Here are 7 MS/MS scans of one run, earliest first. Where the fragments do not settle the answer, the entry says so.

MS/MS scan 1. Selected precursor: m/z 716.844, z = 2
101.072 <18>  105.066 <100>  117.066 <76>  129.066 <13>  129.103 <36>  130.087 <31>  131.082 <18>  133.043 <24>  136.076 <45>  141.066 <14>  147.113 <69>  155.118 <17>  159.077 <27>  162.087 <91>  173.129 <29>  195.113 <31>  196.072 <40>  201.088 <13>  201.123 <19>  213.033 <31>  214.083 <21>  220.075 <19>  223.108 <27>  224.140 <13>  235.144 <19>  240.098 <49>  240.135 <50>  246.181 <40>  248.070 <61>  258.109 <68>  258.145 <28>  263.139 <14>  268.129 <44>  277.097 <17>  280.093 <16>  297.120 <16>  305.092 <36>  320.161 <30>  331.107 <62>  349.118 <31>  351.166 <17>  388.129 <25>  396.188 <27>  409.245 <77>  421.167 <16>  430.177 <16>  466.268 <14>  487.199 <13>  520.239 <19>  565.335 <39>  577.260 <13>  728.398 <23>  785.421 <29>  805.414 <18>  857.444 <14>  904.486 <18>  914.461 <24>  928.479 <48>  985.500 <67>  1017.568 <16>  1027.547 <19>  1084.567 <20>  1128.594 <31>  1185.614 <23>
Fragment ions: 147.11 is y1, 246.18 is y2, 409.25 is y3, 565.34 is y5, 728.40 is y6, 914.46 is y7, 985.50 is y8, 1084.57 is y9, 1185.61 is y10, 248.07 is b2, 349.12 is b3, 129.10 is y1-H2O, 130.09 is y1-NH3, 331.11 is b3-H2O, 430.18 is b4-H2O, 220.08 is a2, 320.16 is internal-YGV, 520.24 is internal-VAE[Carbamidomethyl]Y, 133.04 is Imm-C(cam), 136.08 is Imm-Y
Best match: SC[Carbamidomethyl]TVAE[Carbamidomethyl]YGVYVK (70%)
Neutral mass: 1431.673 Da

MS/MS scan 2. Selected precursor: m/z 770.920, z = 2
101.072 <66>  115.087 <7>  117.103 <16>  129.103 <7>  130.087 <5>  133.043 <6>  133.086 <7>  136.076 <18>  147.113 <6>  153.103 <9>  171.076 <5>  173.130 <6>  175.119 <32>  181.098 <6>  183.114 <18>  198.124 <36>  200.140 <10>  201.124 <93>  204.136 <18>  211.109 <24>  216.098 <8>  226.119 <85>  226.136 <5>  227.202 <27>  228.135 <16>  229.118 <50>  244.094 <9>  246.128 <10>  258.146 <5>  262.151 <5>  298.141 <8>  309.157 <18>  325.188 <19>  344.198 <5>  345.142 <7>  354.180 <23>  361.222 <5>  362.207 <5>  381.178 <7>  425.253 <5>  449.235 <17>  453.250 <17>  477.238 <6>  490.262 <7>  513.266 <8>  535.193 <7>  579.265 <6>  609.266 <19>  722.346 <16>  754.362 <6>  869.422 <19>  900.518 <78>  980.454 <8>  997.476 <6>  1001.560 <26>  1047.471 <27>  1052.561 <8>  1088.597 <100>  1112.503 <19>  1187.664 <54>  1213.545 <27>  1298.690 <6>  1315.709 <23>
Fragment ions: 175.12 is y1, 262.15 is y2, 361.22 is y3, 490.26 is y4, 900.52 is y8, 1001.56 is y9, 1088.60 is y10, 1187.66 is y11, 226.12 is b2, 354.18 is b3, 453.25 is b4, 1298.69 is y12-NH3, 101.07 is a1, 198.12 is a2, 425.25 is a4, 200.14 is internal-QV-CO, 201.12 is internal-VE-CO, 211.11 is internal-VE-H2O, 228.14 is internal-QV, 229.12 is internal-VE, 325.19 is internal-PQV, 513.27 is internal-PQVST
Best match: [Carbamidomethyl]-APQVSTPTLVEVSR (55%)
Neutral mass: 1539.825 Da

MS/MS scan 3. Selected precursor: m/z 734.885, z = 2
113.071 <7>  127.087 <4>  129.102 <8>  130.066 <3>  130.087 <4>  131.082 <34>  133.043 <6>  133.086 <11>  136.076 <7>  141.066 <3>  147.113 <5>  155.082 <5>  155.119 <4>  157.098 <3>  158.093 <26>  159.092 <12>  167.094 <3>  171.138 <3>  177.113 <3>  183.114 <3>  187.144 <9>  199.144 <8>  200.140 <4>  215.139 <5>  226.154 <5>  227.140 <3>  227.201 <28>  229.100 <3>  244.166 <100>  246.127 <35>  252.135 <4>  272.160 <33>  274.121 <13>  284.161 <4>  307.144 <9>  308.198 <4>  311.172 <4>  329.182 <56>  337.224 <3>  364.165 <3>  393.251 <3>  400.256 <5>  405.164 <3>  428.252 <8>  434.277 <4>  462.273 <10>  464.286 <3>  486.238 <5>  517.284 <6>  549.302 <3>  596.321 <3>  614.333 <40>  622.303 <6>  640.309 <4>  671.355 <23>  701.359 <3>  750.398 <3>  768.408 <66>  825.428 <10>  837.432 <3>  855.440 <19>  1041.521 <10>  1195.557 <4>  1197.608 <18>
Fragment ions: 147.11 is y1, 307.14 is y2, 517.28 is y4, 671.36 is y6, 768.41 is y7, 1041.52 is y9, 1197.61 is y11, 272.16 is b2, 329.18 is b3, 428.25 is b4, 614.33 is b5, 701.36 is b6, 855.44 is b8, 129.10 is y1-H2O, 130.09 is y1-NH3, 311.17 is b3-H2O, 596.32 is b5-H2O, 837.43 is b8-H2O, 131.08 is a1, 244.17 is a2, 400.26 is a4, 127.09 is internal-PG-CO, 155.08 is internal-PG, 157.10 is internal-GV, 252.14 is internal-PGP, 274.12 is internal-WS, 308.20 is internal-PPI, 462.27 is internal-PGPPI, 622.30 is internal-PGPPIC[Carbamidomethyl], 133.04 is Imm-C(cam), 159.09 is Imm-W
Best match: [Carbamidomethyl]-TIGVWSPGPPIC[Carbamidomethyl]K (75%)
Neutral mass: 1467.755 Da

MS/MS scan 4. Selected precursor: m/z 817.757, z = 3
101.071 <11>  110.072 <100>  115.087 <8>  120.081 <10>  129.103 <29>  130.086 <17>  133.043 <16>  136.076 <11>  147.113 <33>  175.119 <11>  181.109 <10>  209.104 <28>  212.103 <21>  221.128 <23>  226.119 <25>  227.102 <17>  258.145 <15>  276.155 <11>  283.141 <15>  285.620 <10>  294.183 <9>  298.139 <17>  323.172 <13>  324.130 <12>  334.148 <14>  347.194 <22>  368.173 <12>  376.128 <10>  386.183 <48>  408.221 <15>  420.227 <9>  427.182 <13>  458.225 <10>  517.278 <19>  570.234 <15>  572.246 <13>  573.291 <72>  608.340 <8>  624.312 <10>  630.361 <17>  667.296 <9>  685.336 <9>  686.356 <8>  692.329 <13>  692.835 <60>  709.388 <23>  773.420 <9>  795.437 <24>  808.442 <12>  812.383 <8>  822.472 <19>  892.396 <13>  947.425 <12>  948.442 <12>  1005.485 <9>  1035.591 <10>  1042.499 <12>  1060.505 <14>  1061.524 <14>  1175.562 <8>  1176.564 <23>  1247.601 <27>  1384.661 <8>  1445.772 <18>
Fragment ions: 147.11 is y1, 294.18 is y2, 408.22 is y3, 608.34 is y5, 709.39 is y6, 822.47 is y7, 1035.59 is y9, 1445.77 is y13, 376.13 is b3, 570.23 is b5, 892.40 is b8, 1005.49 is b9, 129.10 is y1-H2O, 130.09 is y1-NH3, 101.07 is a1, 120.08 is Imm-F, 133.04 is Imm-C(cam)
Best match: QSC[Carbamidomethyl]PPPPQIPNAQNVITTVNFK with an M+1 precursor (99%)
Bond coverage: 11 of 21; Neutral mass: 2450.249 Da (M+1 peak)

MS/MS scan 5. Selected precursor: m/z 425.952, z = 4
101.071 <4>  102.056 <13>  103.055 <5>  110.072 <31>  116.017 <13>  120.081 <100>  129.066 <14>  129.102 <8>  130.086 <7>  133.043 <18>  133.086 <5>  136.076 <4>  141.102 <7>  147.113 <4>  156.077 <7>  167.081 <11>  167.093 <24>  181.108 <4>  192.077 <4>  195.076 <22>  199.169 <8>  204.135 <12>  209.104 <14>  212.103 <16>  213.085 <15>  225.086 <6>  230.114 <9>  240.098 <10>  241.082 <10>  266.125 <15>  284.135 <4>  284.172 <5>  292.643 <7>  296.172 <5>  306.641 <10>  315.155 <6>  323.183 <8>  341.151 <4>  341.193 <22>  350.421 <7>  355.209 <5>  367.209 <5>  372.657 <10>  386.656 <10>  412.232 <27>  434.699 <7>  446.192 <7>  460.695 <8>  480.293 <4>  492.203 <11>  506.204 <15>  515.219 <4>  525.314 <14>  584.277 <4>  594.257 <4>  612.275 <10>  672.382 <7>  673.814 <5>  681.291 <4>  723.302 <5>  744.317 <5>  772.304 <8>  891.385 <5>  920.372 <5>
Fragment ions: 147.11 is y1, 341.19 is y2, 412.23 is y3, 525.31 is y4, 672.38 is y5, 673.81 is y10++, 129.10 is y1-H2O, 130.09 is y1-NH3, 323.18 is y2-H2O, 240.10 is b2-H2O, 241.08 is b2-NH3, 723.30 is b6-NH3, 506.20 is b8-H2O++, 101.07 is a1, 230.11 is a2, 515.22 is internal-DRNE, 612.28 is internal-PDRNE, 772.30 is internal-PDRNEC[Carbamidomethyl], 102.06 is Imm-E, 110.07 is Imm-H, 120.08 is Imm-F, 133.04 is Imm-C(cam)
Best match: QEPDRNEC[Carbamidomethyl]FLAH[Carbamidomethyl]K (75%)
Neutral mass: 1699.779 Da

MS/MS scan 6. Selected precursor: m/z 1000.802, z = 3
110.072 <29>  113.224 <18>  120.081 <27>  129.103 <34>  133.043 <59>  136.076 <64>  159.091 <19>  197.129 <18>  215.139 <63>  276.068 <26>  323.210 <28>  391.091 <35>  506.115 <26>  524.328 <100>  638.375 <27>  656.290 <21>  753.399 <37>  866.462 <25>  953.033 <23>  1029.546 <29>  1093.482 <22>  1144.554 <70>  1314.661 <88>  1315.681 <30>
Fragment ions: 524.33 is y4, 638.38 is y5, 753.40 is y6, 1029.55 is y8, 1144.55 is y9, 1314.66 is y11, 215.14 is a2, 391.09 is internal-DC[Carbamidomethyl]D, 506.12 is internal-DC[Carbamidomethyl]DD, 656.29 is internal-PETEQA, 110.07 is Imm-H, 133.04 is Imm-C(cam), 136.08 is Imm-Y
Best match: ELDC[Carbamidomethyl]DDPETEQAALVAVDYIN[Deamidated]NHVLR (45%) or ELDC[Carbamidomethyl]DDPETEQAALVAVDYINN[Deamidated]HVLR (15%)
Neutral mass: 2999.384 Da

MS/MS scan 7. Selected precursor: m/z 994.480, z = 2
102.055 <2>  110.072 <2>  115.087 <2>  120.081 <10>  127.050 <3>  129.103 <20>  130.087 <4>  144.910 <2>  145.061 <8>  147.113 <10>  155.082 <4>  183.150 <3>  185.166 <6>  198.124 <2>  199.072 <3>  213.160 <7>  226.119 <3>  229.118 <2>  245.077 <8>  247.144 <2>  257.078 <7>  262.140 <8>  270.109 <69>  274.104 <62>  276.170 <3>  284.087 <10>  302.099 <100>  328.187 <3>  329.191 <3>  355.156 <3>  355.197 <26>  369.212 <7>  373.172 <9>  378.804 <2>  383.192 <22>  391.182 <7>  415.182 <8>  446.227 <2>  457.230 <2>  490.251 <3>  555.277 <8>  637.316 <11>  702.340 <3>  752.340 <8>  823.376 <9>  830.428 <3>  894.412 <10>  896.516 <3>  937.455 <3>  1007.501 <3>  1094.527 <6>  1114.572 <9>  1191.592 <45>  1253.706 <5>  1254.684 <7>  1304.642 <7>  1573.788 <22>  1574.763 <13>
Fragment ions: 147.11 is y1, 262.14 is y2, 391.18 is y3, 490.25 is y4, 637.32 is y5, 752.34 is y6, 823.38 is y7, 1007.50 is y9, 1191.59 is y11, 1573.79 is y15, 302.10 is b2, 415.18 is b3, 894.41 is b8, 1094.53 is b10, 129.10 is y1-H2O, 130.09 is y1-NH3, 373.17 is y3-H2O, 284.09 is b2-H2O, 145.06 is a1, 274.10 is a2, 155.08 is internal-PG, 229.12 is internal-DL, 245.08 is internal-ED, 247.14 is internal-FV, 270.11 is internal-PGD, 369.21 is internal-PSLA, 383.19 is internal-LPGD, 555.28 is internal-PSLAAD, 102.06 is Imm-E, 120.08 is Imm-F
Best match: [Carbamidomethyl]-DELPGDLPSLAADFVEDK (30%) or DE[Carbamidomethyl]LPGDLPSLAADFVEDK (25%) or D[Carbamidomethyl]ELPGDLPSLAADFVEDK (15%)
Neutral mass: 1986.945 Da

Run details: Sample source (organism): Canis lupus familiaris. The sample: material: serum; extract: SCX elution 100 mM NH4HCO3. Cleaved with trypsin. Instrument used: Q Exactive.